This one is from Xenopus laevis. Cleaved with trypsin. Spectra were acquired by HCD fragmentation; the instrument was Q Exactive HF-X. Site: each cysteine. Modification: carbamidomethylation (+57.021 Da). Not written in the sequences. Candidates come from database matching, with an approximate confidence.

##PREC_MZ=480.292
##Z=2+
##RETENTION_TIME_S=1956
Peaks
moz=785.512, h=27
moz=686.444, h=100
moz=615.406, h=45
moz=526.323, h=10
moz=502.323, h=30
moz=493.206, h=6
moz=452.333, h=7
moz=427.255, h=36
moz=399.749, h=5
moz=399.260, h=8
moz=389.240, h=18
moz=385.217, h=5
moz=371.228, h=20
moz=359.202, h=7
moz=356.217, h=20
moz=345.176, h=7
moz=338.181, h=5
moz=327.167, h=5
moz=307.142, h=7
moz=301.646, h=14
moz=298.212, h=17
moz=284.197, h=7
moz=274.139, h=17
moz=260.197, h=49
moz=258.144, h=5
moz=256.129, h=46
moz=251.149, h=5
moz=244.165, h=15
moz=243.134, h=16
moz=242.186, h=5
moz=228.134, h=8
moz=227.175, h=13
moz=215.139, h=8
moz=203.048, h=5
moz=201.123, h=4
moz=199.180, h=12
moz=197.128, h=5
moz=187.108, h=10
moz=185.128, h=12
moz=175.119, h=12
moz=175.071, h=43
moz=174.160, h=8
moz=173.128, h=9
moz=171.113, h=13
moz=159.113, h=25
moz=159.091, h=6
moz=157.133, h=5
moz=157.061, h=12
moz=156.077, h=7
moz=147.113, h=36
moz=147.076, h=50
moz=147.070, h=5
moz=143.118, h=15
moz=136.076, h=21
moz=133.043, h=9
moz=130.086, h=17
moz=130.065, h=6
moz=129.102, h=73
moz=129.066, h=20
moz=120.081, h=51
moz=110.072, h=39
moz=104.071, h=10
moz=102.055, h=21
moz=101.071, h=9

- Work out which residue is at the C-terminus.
  That is lysine (K).

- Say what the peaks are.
  147.113 -> y_1 +K, 260.197 -> y_2 +I, 389.240 -> y_3 +E, 502.323 -> y_4 +I, 615.406 -> y_5 +L, 686.444 -> y_6 +A, 785.512 -> y_7 +V, 175.071 -> b_2 +SS, 274.139 -> b_3 +V, 345.176 -> b_4 +A, 129.102 -> y_1-H2O, 130.086 -> y_1-NH3, 242.186 -> y_2-H2O, 371.228 -> y_3-H2O, 157.061 -> b_2-H2O, 256.129 -> b_3-H2O, 327.167 -> b_4-H2O, 147.076 -> a_2, 143.118 -> int. VA-CO, 157.133 -> int. AL-CO, 159.113 -> int. SV-CO, 171.113 -> int. VA, 185.128 -> int. AL, 187.108 -> int. SV, 199.180 -> int. LI-CO, 215.139 -> int. IE-CO, 227.175 -> int. LI, 243.134 -> int. IE, 258.144 -> int. SVA, 284.197 -> int. VAL, 298.212 -> int. ALI, 356.217 -> int. LIE, 427.255 -> int. ALIE, 102.055 -> imm E

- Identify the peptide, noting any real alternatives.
  SSVALIEIK
Posterior probability: 0.99

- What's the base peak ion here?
  Identity of m/z 686.444: y_6 - the last 6 residues (ALIEIK), charge 1+.

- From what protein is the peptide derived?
  Complement C3 (c3.L, A0A1L8H349), residues 665 to 673; number of other genes with the same peptide: 1.

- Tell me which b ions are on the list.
  b2, b3 and b4.

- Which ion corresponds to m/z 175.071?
  m/z 175.071 = b_2; the first 2 residues (SS), charge 1+.